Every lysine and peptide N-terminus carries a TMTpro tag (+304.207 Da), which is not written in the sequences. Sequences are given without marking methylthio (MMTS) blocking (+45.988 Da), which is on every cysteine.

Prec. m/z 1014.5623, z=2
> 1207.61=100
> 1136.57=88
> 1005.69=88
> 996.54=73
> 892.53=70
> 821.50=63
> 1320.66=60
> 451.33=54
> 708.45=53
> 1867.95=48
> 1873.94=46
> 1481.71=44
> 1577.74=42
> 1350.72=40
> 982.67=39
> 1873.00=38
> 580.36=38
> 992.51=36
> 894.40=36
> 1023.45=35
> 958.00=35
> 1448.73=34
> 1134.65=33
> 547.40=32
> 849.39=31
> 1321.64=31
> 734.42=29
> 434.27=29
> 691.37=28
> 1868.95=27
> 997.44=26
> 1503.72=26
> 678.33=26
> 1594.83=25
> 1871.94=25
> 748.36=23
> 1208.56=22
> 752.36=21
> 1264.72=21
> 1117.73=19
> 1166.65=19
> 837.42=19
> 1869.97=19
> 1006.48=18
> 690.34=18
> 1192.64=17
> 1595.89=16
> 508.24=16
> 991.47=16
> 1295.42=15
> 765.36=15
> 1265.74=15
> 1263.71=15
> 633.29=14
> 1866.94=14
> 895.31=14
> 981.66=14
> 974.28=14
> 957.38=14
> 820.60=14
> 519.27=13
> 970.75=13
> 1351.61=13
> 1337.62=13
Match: EIMSEEIALQEK
Certainty: 99%
Mass error: -0.3 ppm
Intensity explained: 56%
Protein match: NEDD4-binding protein 2 (N4BP2, Q86UW6)
Peak identities: 434.27 -> b1+ | 451.33 -> y1+ | 519.27 -> a2+ | 547.40 -> b2+ | 580.36 -> y2+ | 678.33 -> b3+ | 690.34 -> y3-H2O+ | 691.37 -> y3-NH3+ | 708.45 -> y3+ | 748.36 -> b4-NH3+ | 765.36 -> b4+ | 821.50 -> y4+ | 892.53 -> y5+ | 894.40 -> b5+ | 895.31 -> b5+ 13C | 1023.45 -> b6+ | 1117.73 -> y7-NH3+ | 1134.65 -> y7+ | 1136.57 -> b7+ | 1207.61 -> b8+ | 1208.56 -> b8+ 13C | 1263.71 -> y8+ | 1320.66 -> b9+ | 1321.64 -> b9+ 13C | 1350.72 -> y9+ | 1351.61 -> y9+ 13C | 1448.73 -> b10+ | 1481.71 -> y10+ | 1577.74 -> b11+ | 1594.83 -> y11+ | 1595.89 -> y11+ 13C

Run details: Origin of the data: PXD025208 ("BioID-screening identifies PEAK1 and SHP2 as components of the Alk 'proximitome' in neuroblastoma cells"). The biological source of the sample is Homo sapiens. Sample details: strain: neuroblastoma cell line expressing inducible ALK-BirA*; material: cells; extract: streptavidin pull-down of biotinylated proteins. Proteins were digested with trypsin. Precursors were fragmented using CID; instrument: Orbitrap Fusion Lumos. The fragment scans are low resolution (about ±0.5 m/z).